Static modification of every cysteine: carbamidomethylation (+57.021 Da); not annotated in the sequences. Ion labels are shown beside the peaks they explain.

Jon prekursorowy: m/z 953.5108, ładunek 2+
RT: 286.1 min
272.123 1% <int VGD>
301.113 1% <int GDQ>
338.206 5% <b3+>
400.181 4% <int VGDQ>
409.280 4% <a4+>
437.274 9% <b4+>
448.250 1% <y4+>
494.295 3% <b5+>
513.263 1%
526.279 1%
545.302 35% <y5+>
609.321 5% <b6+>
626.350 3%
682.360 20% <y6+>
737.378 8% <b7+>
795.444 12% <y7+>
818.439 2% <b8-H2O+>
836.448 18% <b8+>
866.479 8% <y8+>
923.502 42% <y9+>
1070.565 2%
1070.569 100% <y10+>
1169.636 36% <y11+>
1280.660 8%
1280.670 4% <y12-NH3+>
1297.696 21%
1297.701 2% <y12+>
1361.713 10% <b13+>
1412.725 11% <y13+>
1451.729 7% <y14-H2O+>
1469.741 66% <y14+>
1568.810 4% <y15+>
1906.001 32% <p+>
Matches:
* [Gln->pyro-Glu]-QLLVGDQVFGALHPTATR	confident
PTMs: cyclisation to pyroglutamate on the N-terminus | Formula: C86H136N24O25 | Theoretical neutral mass: 1905.0108 Da | Precursor mass error: -2.0 ppm | Share of listed intensity explained: 93% | Species: Physcomitrium patens | Order not shown by the fragments: Q1-L3, T15-R18

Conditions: This one is from Physcomitrium patens. Enzyme used for proteolysis: trypsin. Spectra from LTQ Orbitrap Velos.